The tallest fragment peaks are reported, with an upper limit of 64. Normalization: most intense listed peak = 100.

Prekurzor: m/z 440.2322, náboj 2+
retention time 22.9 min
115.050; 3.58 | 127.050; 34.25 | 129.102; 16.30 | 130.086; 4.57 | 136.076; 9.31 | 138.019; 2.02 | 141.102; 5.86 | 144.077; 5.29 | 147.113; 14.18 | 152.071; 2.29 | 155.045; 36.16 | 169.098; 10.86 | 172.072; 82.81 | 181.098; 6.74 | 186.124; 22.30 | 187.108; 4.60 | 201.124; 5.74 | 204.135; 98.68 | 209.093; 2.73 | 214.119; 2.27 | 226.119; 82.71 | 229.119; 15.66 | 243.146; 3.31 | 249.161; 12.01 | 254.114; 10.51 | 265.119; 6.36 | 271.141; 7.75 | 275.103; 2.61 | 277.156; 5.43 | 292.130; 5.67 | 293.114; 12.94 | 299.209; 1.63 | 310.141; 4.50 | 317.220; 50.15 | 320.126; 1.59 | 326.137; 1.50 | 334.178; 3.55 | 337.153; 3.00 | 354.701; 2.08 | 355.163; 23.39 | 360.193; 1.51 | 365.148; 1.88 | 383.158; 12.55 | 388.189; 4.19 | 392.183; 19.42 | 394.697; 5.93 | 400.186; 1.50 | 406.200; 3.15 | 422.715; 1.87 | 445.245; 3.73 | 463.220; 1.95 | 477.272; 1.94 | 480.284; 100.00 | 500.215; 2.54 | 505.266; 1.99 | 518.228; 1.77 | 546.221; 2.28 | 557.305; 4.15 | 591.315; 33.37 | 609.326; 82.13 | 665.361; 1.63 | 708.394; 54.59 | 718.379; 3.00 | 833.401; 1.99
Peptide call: GNVEYLGK, 99%
Chemical formula: C39H62N10O13
Monoisotopic mass: 878.4498 Da
Error: +0.1 ppm
Intensity explained: 77%
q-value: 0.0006
Peaks accounted for:
mz,ion
129.102,y(1)-H2O
130.086,y(1)-NH3
136.076,Imm-Y
144.077,a(2)
147.113,y(1)
155.045,b(2)-NH3
172.072,b(2)
186.124,y(2)-H2O
187.108,y(2)-NH3
201.124,int(VE-CO)
204.135,y(2)
214.119,int(NV)
229.119,int(VE)
243.146,a(3)
249.161,int(YL-CO)
254.114,b(3)-NH3
265.119,int(EY-CO)
271.141,b(3)
275.103,int(EY-H2O)
277.156,int(YL)
293.114,int(EY)
299.209,y(3)-H2O
317.220,y(3)
334.178,int(YLG)
354.701,y(6)++
383.158,b(4)-NH3
388.189,int(EYL-H2O)
392.183,int(VEY)
400.186,b(4)
406.200,int(EYL)
463.220,int(EYLG)
480.284,y(4)
505.266,int(VEYL)
546.221,b(5)-NH3
591.315,y(5)-H2O
609.326,y(5)
708.394,y(6)

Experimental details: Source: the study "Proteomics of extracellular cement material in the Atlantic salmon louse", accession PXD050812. The sample was sourced from Lepeophtheirus salmonis. Proteins were proteolysed with trypsin. Instrument: Orbitrap Eclipse, HCD.